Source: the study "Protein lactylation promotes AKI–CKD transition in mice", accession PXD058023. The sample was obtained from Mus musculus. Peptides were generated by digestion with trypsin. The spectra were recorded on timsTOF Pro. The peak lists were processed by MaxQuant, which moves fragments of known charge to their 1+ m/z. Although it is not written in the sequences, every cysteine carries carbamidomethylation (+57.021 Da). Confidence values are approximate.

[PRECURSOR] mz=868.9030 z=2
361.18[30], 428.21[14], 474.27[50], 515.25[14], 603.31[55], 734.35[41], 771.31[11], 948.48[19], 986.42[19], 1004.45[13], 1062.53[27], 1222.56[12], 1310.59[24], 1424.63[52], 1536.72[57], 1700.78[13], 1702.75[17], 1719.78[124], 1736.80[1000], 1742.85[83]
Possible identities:
1. EALNSCNK(+86.04)MEIEGR, probability 90%
Mods: hydroxyisobutyrylation on K8; Theoretical neutral mass: 1735.7869 Da; Precursor mass error: +2.6 ppm; Matched intensity: 81%; Bond coverage: 9 of 13; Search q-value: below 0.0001; Protein: Nucleolin (Ncl, P09405); Protein's organism: Mus musculus; Measured neutral mass: 1735.791 Da; Stretches of unproven order: E1-A2, L3-N4, E12-R14
What each peak is: y3 361.18, b4 428.21, y4 474.27, b5 515.25, y5 603.31, y6 734.35, b7-H2O 771.31, y7 948.48, b8-NH3 986.42, y8 1062.53, y9 1222.56, y12 1536.72, precursor 1736.80